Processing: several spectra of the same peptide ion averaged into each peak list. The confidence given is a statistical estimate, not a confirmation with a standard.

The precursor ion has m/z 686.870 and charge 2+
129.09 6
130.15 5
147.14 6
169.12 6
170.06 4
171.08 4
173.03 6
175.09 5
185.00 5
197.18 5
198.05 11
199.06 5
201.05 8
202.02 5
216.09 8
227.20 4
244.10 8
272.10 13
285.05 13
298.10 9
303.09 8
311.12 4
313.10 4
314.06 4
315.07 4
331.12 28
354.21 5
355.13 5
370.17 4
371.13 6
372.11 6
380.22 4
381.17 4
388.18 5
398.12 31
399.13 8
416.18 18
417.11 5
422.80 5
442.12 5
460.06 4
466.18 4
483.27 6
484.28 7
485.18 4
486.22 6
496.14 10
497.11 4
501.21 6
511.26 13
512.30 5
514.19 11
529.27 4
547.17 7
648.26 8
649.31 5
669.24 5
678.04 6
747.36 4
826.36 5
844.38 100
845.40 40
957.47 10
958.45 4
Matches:
1. LSNTIPVTSEPSK [firm, 99%]
Chemical formula: C59H101N15O22; Monoisotopic mass: 1371.7246 Da; Bond coverage: 9 of 12
Fragment matches: 844.38 (y8) | 845.40 (y8 isotope) | 398.12 (b4-H2O) | 331.12 (y3) | 416.18 (b4) | 511.26 (b5-H2O) | 957.47 (y9) | 298.10 (b3-NH3) | 201.05 (b2) | 648.26 (y6) | 216.09 (y2-H2O) | 547.17 (y5) | 147.14 (y1) | 129.09 (y1-H2O) | 501.21 (a5) | 173.03 (a2) | 388.18 (a4) | 417.11 (b4 isotope) | 958.45 (y9 isotope) | 315.07 (b3) | 529.27 (b5) | 313.10 (y3-H2O) | 747.36 (y7)

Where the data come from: Species of origin: Zea mays. Fragmentation | HCD. Fragment tolerance: 0.5 m/z.